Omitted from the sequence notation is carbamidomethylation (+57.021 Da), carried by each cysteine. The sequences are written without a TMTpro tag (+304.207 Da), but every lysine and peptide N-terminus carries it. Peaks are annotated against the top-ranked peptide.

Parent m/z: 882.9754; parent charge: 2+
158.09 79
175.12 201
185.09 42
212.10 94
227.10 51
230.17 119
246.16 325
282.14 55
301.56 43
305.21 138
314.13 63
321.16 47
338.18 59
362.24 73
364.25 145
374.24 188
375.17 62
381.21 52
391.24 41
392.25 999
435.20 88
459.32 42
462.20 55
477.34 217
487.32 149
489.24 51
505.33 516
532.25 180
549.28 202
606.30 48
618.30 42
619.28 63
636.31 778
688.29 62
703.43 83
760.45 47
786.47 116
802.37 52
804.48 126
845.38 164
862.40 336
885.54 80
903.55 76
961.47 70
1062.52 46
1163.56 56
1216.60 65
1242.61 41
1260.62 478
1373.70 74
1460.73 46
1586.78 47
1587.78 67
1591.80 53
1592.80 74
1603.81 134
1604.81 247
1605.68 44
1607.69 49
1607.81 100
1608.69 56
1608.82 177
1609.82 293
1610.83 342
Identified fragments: 175.12 (y1), 338.18 (y2), 549.28 (y4), 636.31 (y5), 862.40 (y7), 961.47 (y8), 1062.52 (y9), 1163.56 (y10), 1260.62 (y11), 1373.70 (y12), 392.25 (b1), 505.33 (b2), 703.43 (b4), 804.48 (b5), 903.55 (b6), 158.09 (y1-NH3), 321.16 (y2-NH3), 435.20 (y3-NH3), 532.25 (y4-NH3), 618.30 (y5-H2O), 619.28 (y5-NH3), 845.38 (y7-NH3), 1242.61 (y11-H2O), 487.32 (b2-H2O), 786.47 (b5-H2O), 885.54 (b6-H2O), 364.25 (a1), 477.34 (a2), 185.09 (int(SP)), 212.10 (int(PN)), 227.10 (int(PE)), 314.13 (int(PES)), 375.17 (int(PNY)), 462.20 (int(SPNY)), 688.29 (int(PESPNY)), 305.21 (cleaved tag)
Leading candidate: SLPTTVPESPNYR
Chance of being right: 99%
Runners-up: -
Calculated monoisotopic mass: 1763.9379 Da; Precursor mass error: -0.9 ppm; Explained intensity: 67%; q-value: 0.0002; Measured neutral mass: 1763.936 Da; Residues whose order the peaks leave open: P7-E8, P10-N11

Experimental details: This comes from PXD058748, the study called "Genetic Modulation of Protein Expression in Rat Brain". Organism of origin: Rattus norvegicus. Enzyme used for proteolysis: trypsin. These are HCD spectra acquired on Orbitrap Fusion.